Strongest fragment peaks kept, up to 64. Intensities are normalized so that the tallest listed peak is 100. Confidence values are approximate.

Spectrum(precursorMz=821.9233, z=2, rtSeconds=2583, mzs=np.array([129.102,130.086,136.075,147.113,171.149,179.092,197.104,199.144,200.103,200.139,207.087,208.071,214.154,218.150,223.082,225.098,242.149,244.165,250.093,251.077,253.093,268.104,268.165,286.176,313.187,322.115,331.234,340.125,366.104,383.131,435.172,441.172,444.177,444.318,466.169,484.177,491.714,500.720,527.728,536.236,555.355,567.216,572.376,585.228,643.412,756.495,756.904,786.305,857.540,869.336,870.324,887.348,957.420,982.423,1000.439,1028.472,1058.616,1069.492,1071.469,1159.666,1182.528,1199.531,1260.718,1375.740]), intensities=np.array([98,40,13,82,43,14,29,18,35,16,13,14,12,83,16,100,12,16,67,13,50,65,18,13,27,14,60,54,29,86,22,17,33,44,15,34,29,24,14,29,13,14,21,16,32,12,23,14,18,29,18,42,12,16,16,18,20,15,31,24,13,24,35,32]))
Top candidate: [Carbamyl]-SHDTTSNTLAQLLAK
Match probability: 99%
Runners-up: none found
Chemical formula: C68H115N21O26 | Share of listed intensity explained: 81% | Protein: Caveolae-associated protein 3 (CAVIN3, Q969G5) | Neutral mass: 1641.832 Da | Order not fixed by the main ion series: S6-N7
Matched peaks: 129.10 [y1-H2O]; 130.09 [y1-NH3]; 147.11 [y1]; 200.10 [internal AQ]; 200.14 [y2-H2O]; 214.15 [internal QL-CO]; 218.15 [y2]; 225.10 [internal HD-CO]; 242.15 [internal QL]; 250.09 [b2-H2O]; 253.09 [internal HD]; 268.10 [b2]; 268.17 [internal TLA-H2O]; 286.18 [internal TLA]; 313.19 [internal LAQ]; 331.23 [y3]; 383.13 [b3]; 435.17 [b8-H2O++]; 444.18 [b8++]; 444.32 [y4]; 466.17 [b4-H2O]; 484.18 [b4]; 491.71 [b9-H2O++]; 500.72 [b9++]; 527.73 [b10-NH3++]; 536.24 [b10++]; 555.36 [y5-NH3]; 567.22 [b5-H2O]; 572.38 [y5]; 585.23 [b5]; 643.41 [y6]; 756.50 [y7]; 756.90 [y14++]; 786.31 [b7]; 857.54 [y8]; 869.34 [b8-H2O]; 870.32 [b8-NH3]; 887.35 [b8]; 982.42 [b9-H2O]; 1000.44 [b9]; 1058.62 [y10]; 1071.47 [b10]; 1159.67 [y11]; 1199.53 [b11]; 1260.72 [y12]; 1375.74 [y13]

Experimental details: Species: Homo sapiens. Sample details: material: lung tissue; clinical group: adjacent non-tumor lung; method: label-free LC-MS/MS, Q Exactive, basic reversed-phase fractionation; fraction: bRPLC fraction 02. Digestion protease: trypsin. Fragmented using HCD.